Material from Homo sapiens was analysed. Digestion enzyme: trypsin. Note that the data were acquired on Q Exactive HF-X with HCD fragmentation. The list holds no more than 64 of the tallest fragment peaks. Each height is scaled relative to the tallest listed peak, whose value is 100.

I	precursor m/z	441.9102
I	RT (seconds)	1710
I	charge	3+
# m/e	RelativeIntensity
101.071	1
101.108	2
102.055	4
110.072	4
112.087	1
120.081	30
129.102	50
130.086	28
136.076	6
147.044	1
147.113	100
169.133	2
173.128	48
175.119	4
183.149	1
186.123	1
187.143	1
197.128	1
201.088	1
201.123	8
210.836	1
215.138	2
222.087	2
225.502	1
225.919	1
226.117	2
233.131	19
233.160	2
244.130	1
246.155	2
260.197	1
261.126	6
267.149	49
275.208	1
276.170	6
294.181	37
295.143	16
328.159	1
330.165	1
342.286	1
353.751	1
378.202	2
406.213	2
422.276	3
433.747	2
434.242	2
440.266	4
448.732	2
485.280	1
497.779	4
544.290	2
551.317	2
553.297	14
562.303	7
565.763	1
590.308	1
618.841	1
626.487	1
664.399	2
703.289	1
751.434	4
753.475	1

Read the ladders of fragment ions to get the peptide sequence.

Precursor m/z 441.9102 at 3+ works out to 1322.709 Da neutral mass.

For the y series, read from the C-terminus and start from water plus a proton (19.018):
y1 147.113: +128.095 = K
y2 275.208: +128.095 = K
y3 422.276: +147.068 = F
y4 551.317: +129.041 = E
y5 664.399: +113.082 = L/I
y6 751.434: +87.035 = S
Step from the last y ion to MH+: 572.28 = an unresolved gap

Beginning at a proton (1.007), read the b ions from the N-terminus:
b2 201.123: +200.116 = perhaps L/I + S, or T + V (order unknown)
b3 330.165: +129.042 = E

The complement of y 751.434 lies 243.12 from b 330.165: perhaps D + K, or R + S (order unknown)

Putting the steps together: <200.116>E<243.12>SLEFKK. This is not a full sequence. L is written for L/I.

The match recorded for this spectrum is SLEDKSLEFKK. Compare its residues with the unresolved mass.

SL weighs 200.116, for the gap of 200.116.
DK weighs 243.122, for the gap of 243.12.
The whole peptide comes to 1322.708 Da, against 1322.709 measured.

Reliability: confident, 99%
Annotation: y1 (147.113), y2 (275.208), y3 (422.276), y4 (551.317), y5 (664.399), y6 (751.434), y7^2 (440.266), y8^2 (497.779), y9^2 (562.303), y10^2 (618.841), b2 (201.123), b3 (330.165), y1-H2O (129.102), y1-NH3 (130.086), y9-H2O^2 (553.297), b7-H2O^2 (378.202), a2 (173.128), int. DK (244.130), int. FK (276.170), immonium K (101.108), immonium E (102.055), immonium F (120.081)